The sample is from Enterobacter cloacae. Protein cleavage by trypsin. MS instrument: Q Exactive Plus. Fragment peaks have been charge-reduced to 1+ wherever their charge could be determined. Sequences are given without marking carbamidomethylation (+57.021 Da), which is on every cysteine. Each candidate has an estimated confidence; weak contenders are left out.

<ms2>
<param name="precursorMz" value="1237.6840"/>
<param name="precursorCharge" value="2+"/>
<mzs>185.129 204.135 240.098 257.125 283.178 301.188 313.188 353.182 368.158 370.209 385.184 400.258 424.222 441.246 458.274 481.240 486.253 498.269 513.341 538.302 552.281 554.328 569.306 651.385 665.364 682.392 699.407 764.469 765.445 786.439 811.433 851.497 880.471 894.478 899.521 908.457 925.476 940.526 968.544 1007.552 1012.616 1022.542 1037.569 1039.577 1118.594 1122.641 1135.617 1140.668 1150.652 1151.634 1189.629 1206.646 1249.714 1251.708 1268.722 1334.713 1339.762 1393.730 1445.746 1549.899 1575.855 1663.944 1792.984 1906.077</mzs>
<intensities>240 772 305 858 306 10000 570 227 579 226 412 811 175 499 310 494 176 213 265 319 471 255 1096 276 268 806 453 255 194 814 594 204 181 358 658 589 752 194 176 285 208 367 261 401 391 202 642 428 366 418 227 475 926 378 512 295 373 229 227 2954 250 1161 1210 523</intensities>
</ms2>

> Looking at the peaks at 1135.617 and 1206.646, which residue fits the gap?
Observed 71.029, residue mass 71.037, matched to alanine (A).

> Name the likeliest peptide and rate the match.
AIQQQIENPLAQQILSGELVPGK
Match probability: 0.99
Competing matches: none

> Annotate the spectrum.
204.135 → y2
301.188 → y3
400.258 → y4
513.341 → y5
699.407 → y7
786.439 → y8
899.521 → y9
1012.616 → y10
1140.668 → y11
1268.722 → y12
1339.762 → y13
1549.899 → y15
1663.944 → y16
1792.984 → y17
1906.077 → y18
185.129 → b2
313.188 → b3
441.246 → b4
569.306 → b5
682.392 → b6
811.433 → b7
925.476 → b8
1135.617 → b10
1206.646 → b11
1334.713 → b12
1575.855 → b14
283.178 → y3-H2O
1251.708 → y12-NH3
424.222 → b4-NH3
552.281 → b5-NH3
665.364 → b6-NH3
908.457 → b8-NH3
1118.594 → b10-NH3
1189.629 → b11-NH3
1445.746 → b13-NH3
257.125 → internal QQ
370.209 → internal IQQ
385.184 → internal QQQ
498.269 → internal IQQQ
538.302 → internal PLAQQ
651.385 → internal PLAQQI

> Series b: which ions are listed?
b2, b3, b4, b5, b6, b7, b8, b10, b11, b12 and b14.

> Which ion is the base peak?
Ion y3 is the peak at m/z 301.188: the last 3 residues (PGK), charge 1+.